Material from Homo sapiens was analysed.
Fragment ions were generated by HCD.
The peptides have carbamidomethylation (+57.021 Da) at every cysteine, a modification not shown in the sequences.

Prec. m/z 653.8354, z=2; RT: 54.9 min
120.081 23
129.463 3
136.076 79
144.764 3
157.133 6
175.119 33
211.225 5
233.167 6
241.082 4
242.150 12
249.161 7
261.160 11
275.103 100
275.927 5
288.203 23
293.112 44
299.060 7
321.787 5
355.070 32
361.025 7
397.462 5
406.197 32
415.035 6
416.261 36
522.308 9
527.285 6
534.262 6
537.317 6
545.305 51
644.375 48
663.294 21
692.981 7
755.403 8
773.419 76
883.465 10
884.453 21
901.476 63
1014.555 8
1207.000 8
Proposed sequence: (+42.01)-SYLQEVEQLR - confident
PTMs: acetylation on the N-terminus
Elemental formula: C57H91N15O20
Precursor error: -0.2 ppm
Share of listed intensity explained: 80%
Cleavages seen: 8 of 9
From protein: RNA-binding protein FXR2 (FXR2, P51116)
Organism: Homo sapiens
Neutral mass: 1305.656 Da
Annotation: b2-H2O (275.10), immonium Y (136.08), y6 (773.42), y7 (901.48), y4 (545.31), y5 (644.38), b2 (293.11), y3 (416.26), y1 (175.12), b3 (406.20), y2 (288.20), y7-NH3 (884.45), b5 (663.29), internal LQ (242.15), y7-H2O (883.47), y8 (1014.56), y6-H2O (755.40), b4 (534.26), y4-H2O (527.29)